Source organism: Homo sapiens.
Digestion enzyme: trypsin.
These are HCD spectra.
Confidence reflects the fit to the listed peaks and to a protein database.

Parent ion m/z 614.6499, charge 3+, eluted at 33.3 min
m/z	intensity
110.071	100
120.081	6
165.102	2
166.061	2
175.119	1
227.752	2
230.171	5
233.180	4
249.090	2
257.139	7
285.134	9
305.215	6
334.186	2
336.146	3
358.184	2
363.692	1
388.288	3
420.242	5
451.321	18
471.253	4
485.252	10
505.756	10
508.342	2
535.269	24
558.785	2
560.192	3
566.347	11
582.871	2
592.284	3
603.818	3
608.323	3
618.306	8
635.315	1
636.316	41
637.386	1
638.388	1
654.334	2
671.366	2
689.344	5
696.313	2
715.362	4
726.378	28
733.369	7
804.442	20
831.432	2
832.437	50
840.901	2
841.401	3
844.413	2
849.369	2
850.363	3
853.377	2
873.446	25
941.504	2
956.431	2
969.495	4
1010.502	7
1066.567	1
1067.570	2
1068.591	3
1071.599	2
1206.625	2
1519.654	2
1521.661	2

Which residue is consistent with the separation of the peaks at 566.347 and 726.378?
Measured gap 160.031 versus residue mass 160.031: a match to cysteine (C) with carbamidomethylation.

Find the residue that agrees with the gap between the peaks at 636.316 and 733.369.
The spacing comes out at 97.053. That corresponds to proline (P), residue mass 97.053.

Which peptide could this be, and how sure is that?
[TMTpro]-DDTPVHFC[Carbamidomethyl]DK[TMTpro] (very strong)

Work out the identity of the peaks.
451.321 y1, 566.347 y2, 726.378 y3, 363.692 y3(2+), 873.446 y4, 1010.502 y5, 505.756 y5(2+), 1206.625 y7, 603.818 y7(2+), 654.334 y8(2+), 420.242 b1, 535.269 b2, 636.316 b3, 733.369 b4, 832.437 b5, 969.495 b6, 485.252 b6(2+), 558.785 b7(2+), 696.313 b9(2+), 618.306 b3-H2O, 715.362 b4-H2O, 608.323 a3, 804.442 a5, 941.504 a6, 257.139 internal HF-CO, 285.134 internal HF, 334.186 internal PVH, 560.192 internal HFC[Carbamidomethyl]D, 110.071 immonium H, 120.081 immonium F, 305.215 cleaved tag